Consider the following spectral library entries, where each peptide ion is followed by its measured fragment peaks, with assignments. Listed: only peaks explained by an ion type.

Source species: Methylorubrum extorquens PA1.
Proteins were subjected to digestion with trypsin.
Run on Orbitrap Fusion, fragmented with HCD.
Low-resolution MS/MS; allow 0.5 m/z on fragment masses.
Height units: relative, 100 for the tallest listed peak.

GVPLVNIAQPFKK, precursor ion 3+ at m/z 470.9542
120.17; 25 <imm F>
129.20; 100 <a2 or y1-H2O>
147.18; 13 <y1>
157.09; 13 <b2>
260.30; 22 <y4(2+)>
347.29; 14 <b7(2+)>
416.49; 14 <y7(2+)>
473.33; 13 <y8(2+)>
519.26; 61 <y4>
522.90; 22 <y9(2+)>
627.91; 16 <y11(2+)>
718.61; 30 <y6>
719.57; 11 <y6 isotope>
945.68; 11 <y8>
Reliability: confident, 99%

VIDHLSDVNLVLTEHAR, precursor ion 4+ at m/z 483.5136
185.27; 40 <a2>
213.18; 10 <b2>
307.16; 22 <y5(2+)>
363.67; 42 <y6(2+)>
383.23; 18 <y3>
413.34; 33 <y7(2+)>
465.22; 7 <b4>
469.95; 7 <y8(2+)>
479.09; 9 <parent-H2O(4+)>
497.31; 11 <b9(2+)>
512.22; 19 <y4>
527.16; 13 <y9(2+)>
578.35; 12 <b5>
613.33; 66 <y5>
614.42; 19 <y5 isotope>
726.46; 100 <y6>
727.50; 23 <y6 isotope>
780.45; 26 <b7>
825.51; 19 <y7>
993.69; 15 <b9>
Reliability: confident, 99%

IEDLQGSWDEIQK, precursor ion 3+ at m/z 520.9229
147.15; 49 <y1>
159.11; 77 <imm W>
215.18; 33 <a2>
225.16; 17 <b2-H2O>
275.07; 21 <y2>
328.73; 24 <b6(2+)>
358.14; 83 <b3>
456.28; 20 <b8-H2O(2+)>
471.21; 23 <b4>
517.35; 34 <y4>
632.43; 100 <y5>
633.37; 24 <y5 isotope>
818.49; 71 <y6>
962.52; 19 <y8>
Reliability: confident, 99%